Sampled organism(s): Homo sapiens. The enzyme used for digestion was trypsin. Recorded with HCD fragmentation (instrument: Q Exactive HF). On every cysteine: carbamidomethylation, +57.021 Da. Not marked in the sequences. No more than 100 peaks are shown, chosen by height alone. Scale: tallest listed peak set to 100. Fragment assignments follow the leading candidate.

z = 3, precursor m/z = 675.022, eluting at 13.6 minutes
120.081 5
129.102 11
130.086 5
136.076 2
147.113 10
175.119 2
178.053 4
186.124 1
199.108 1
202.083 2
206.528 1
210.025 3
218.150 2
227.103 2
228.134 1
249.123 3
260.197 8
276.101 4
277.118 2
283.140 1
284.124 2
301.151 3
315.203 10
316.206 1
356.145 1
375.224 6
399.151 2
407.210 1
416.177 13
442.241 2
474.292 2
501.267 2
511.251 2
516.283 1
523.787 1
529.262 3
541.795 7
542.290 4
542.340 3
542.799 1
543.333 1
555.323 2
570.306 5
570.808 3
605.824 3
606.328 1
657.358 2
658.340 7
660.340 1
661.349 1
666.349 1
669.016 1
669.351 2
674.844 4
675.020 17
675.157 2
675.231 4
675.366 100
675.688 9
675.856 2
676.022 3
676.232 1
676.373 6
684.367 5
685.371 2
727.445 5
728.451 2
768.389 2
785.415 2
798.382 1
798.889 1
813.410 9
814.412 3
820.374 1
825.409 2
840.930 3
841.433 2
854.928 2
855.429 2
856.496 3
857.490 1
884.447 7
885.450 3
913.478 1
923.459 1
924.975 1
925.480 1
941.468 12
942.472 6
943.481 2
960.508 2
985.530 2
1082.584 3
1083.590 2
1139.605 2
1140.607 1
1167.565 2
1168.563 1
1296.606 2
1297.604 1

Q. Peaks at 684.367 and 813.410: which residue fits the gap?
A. Gap 129.043: glutamate (E), residue mass 129.043.

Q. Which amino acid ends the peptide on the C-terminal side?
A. Lysine, K.

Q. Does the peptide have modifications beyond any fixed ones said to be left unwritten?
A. No modification to report.

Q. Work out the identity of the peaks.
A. 147.113 y1, 218.150 y2, 315.203 y3, 727.445 y8, 856.496 y9, 985.530 y10, 1082.584 y11, 541.795 y11^2, 1139.605 y12, 570.306 y12^2, 605.824 y13^2, 442.241 b4, 555.323 b5, 684.367 b6, 813.410 b7, 407.210 b7^2, 884.447 b8, 941.468 b9, 1167.565 b11, 1296.606 b12, 798.382 b16^2, 854.928 b17^2, 129.102 y1-18, 130.086 y1-17, 923.459 b9-18, 511.251 b10-17^2, 785.415 a7, 913.478 a9, 669.016 prec-18^3, 675.020 prec^3, 186.124 internal-GK, 199.108 internal-PE-28, 227.103 internal-PE, 228.134 internal-GGL, 284.124 internal-GPE, 356.145 internal-PEE, 316.206 y3 M+1, 570.808 y12^2 M+1, 606.328 y13^2 M+1, 669.351 prec-18^3 M+1, 685.371 b6 M+1, 728.451 y8 M+1, 798.889 b16^2 M+1, 814.412 b7 M+1, 855.429 b17^2 M+1, 885.450 b8 M+1, 942.472 b9 M+1, 943.481 b9 M+2, 1083.590 y11 M+1, 1140.607 y12 M+1, 1168.563 b11 M+1, 1297.604 b12 M+1

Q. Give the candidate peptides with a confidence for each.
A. IRGDLEEAGPEEGKGGLPAK, 0.99

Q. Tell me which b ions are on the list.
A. b4, b5, b6, b7, b8, b9, b11, b12, b16 and b17.

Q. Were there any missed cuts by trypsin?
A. Uncut after R2 and K14; total 2.